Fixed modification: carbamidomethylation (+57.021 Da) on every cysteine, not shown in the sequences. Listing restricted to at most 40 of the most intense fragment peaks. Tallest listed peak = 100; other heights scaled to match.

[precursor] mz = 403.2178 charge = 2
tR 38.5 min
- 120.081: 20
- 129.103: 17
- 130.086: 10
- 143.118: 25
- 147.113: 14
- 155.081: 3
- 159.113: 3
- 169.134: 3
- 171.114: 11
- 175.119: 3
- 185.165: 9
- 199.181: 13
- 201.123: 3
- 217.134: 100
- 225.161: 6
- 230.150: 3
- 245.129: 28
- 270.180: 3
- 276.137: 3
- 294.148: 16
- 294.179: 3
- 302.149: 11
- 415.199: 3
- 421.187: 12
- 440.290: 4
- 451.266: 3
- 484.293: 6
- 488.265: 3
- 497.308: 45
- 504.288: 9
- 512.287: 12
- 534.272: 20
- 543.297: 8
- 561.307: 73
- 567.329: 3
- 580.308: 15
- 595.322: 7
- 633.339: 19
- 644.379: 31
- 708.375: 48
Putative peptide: PFGPIM(+15.99)K
Est. probability: 50%
Could also be: PFGPLM(+15.99)K (50%)
The I/L forms fit the peaks equally well.
Ions assigned for the first candidate:
120.08  imm F
129.10  y1-H2O
130.09  y1-NH3
147.11  y1
155.08  internal GP
217.13  a2
230.15  y2-CH4SO
245.13  b2
276.14  y2-H2O
294.15  y2
302.15  b3
415.20  internal GPIM(+15.99)
440.29  y4-CH4SO
484.29  a5
497.31  y5-CH4SO
504.29  y4
512.29  b5
561.31  y5
595.32  b6-CH4SO
644.38  y6-CH4SO
708.38  y6

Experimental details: The sample comes from Homo sapiens. Protease for the digest: trypsin. Spectra were acquired by HCD fragmentation.